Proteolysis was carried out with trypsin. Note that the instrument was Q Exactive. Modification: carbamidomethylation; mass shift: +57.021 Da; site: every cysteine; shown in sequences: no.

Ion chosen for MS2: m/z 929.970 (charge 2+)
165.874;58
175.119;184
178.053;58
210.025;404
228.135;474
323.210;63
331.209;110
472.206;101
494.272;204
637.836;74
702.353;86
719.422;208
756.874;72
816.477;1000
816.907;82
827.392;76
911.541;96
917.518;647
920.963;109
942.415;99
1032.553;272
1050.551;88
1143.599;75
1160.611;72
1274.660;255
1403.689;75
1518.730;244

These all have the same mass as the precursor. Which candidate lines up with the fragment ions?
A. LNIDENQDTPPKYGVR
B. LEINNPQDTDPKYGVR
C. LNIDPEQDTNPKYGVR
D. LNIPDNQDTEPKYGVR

Choice A, LNIDENQDTPPKYGVR.

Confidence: firm, 99%
Marked peaks: 175.119 y1 | 228.135 b2 | 323.210 b3-18 | 331.209 y3 | 472.206 NIDE internal | 494.272 y4 | 637.836 y11^2 | 702.353 y12^2 | 719.422 y6 | 816.477 y7 | 827.392 b7 | 917.518 y8 | 920.963 p-18^2 | 942.415 b8 | 1032.553 y9 | 1143.599 y10-17 | 1160.611 y10 | 1274.660 y11 | 1403.689 y12 | 1518.730 y13